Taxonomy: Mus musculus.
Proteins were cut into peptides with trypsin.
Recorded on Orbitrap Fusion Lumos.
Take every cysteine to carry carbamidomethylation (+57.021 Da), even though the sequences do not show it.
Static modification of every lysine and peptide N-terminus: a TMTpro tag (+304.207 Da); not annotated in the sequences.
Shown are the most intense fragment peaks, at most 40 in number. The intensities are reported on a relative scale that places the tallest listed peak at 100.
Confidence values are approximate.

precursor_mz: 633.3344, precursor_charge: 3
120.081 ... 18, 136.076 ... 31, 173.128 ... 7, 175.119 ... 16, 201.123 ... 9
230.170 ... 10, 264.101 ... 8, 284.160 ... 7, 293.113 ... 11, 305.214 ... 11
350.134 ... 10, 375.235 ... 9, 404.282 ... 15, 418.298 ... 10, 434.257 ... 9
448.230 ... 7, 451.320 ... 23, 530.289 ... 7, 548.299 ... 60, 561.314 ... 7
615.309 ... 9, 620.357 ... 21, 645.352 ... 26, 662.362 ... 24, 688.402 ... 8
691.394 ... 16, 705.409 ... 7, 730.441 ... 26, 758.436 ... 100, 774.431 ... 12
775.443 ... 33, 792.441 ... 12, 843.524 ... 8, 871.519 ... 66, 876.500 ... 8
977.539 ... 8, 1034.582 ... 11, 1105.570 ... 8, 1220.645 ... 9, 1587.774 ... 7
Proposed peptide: EGGPLLYEGISLTMN
Estimated confidence: confident
Next best: none
Modifications: only the fixed ones; Chemical formula: C78[13C]7H137N17[15N]2O27S; Monoisotopic mass: 1896.9828 Da; Mass error: -0.7 ppm; Intensity explained: 58%; Backbone bonds with an ion: 8 of 14; Taxon: Mus musculus; Measured neutral mass: 1896.981 Da; Peptide ends: one end was not made by the enzyme
Explained peaks:
imm(Y)	136.076
internal IS-CO	173.128
internal IS	201.123
y2	264.101
internal YE	293.113
cleaved tag	305.214
internal YEG	350.134
b1	434.257
b3-H2O	530.289
b3	548.299
b4	645.352
a5	730.441
b5	758.436
a6	843.524
b6	871.519
b7	1034.582
b9	1220.645